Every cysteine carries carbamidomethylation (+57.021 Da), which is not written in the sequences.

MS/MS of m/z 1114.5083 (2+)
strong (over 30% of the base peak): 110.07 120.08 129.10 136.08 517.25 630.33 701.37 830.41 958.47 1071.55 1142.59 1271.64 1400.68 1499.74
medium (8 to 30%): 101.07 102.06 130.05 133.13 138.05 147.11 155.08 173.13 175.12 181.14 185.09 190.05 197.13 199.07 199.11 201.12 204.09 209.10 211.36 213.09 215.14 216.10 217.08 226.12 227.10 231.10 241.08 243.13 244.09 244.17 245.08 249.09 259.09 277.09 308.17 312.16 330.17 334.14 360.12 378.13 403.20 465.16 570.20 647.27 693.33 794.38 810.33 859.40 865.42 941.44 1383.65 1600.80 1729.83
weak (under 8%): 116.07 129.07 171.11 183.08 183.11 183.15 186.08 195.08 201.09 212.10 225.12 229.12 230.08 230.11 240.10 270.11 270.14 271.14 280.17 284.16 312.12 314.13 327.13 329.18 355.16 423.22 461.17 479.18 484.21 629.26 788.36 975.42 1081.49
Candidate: YSTM[+15.9949]ETVEEALQEAINNNR (almost certain)
Protein match: E3 ISG15--protein ligase HERC5 (HERC5, Q9UII4)
Protein's organism: Homo sapiens
Measured neutral mass: 2227.002 Da
Order taken from the database: Y1-M4
Peak identities: 1400.68 (y12), 1271.64 (y11), 958.47 (y8), 517.25 (y4), 1142.59 (y10), 830.41 (y7), 701.37 (y6), 1071.55 (y9), 1499.74 (y13), 136.08 (imm. Y), 630.33 (y5), 175.12 (y1), 1600.80 (y14), 201.12 (int(TV)), 213.09 (int(ET-H2O)), 378.13 (int(TM[+15.9949]E)), 102.06 (imm. E), 231.10 (int(ET)), 277.09 (int(M[+15.9949]E)), 312.16 (int(ETV-H2O)), 249.09 (int(TM[+15.9949])), 173.13 (int(TV-CO)), 865.42 (y15++), 101.07 (imm. Q), 1729.83 (y15), 360.12 (int(TM[+15.9949]E-H2O)), 403.20 (y3), 334.14 (b3-H2O), 941.44 (y8-NH3), 1383.65 (y12-NH3), 241.08 (int(EE-H2O)), 465.16 (int(STM[+15.9949]E)), 810.33 (b7-H2O), 330.17 (int(ETV)), 259.09 (int(EE)), 201.09 (int(EA)), 229.12 (int(VE)), 479.18 (int(TM[+15.9949]ET)), 183.11 (int(TV-H2O)), 183.08 (int(EA-H2O))

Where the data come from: This sample is of Homo sapiens origin. Recorded for this sample: material: T lymphocyte nuclei; silac mix: resting vs IL-2 stimulated 5 min. enzyme=trypsin. Fragment ions were generated by HCD.